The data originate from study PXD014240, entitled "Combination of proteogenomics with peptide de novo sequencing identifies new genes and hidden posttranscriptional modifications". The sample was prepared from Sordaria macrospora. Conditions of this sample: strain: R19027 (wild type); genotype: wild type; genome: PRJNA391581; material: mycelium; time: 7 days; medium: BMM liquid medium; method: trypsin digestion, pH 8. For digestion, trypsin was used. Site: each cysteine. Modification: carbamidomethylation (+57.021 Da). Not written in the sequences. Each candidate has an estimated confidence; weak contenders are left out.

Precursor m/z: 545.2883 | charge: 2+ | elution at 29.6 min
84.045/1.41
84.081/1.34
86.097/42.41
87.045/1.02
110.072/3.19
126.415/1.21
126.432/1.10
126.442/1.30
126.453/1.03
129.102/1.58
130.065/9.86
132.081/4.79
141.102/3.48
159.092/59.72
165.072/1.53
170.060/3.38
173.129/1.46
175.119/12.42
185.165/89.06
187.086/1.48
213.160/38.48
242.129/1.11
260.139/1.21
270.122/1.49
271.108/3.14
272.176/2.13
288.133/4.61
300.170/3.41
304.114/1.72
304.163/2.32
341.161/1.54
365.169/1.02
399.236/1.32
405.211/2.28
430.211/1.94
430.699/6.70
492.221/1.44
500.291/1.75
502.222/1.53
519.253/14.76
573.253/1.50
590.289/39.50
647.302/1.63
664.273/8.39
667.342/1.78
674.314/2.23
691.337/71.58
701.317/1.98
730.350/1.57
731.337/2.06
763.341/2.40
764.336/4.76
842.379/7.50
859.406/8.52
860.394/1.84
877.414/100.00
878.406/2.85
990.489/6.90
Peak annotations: 175.119 -> y1; 304.163 -> y2; 405.211 -> y3; 519.253 -> y4; 590.289 -> y5; 691.337 -> y6; 877.414 -> y7; 990.489 -> y8; 213.160 -> b2; 399.236 -> b3; 500.291 -> b4; 502.222 -> y4-NH3; 573.253 -> y5-NH3; 674.314 -> y6-NH3; 859.406 -> y7-H2O; 860.394 -> y7-NH3; 430.211 -> y7-H2O^2; 430.699 -> y7-NH3^2; 185.165 -> a2; 260.139 -> int WT-CO; 270.122 -> int WT-H2O; 272.176 -> int LW-CO; 288.133 -> int WT; 300.170 -> int LW; 84.045 -> imm(E-H2O); 86.097 -> imm(L/I); 159.092 -> imm(W)
First choice: VLWTANTER
P(correct): 99%
Mods: none; Elemental formula: C48H76N14O15; Theoretical neutral mass: 1088.5615 Da; Precursor mass error: +0.5 ppm; Matched intensity: 86%; Bond coverage: 8 of 8; Termini: one end was not made by the enzyme; Order not fixed by the main ion series: none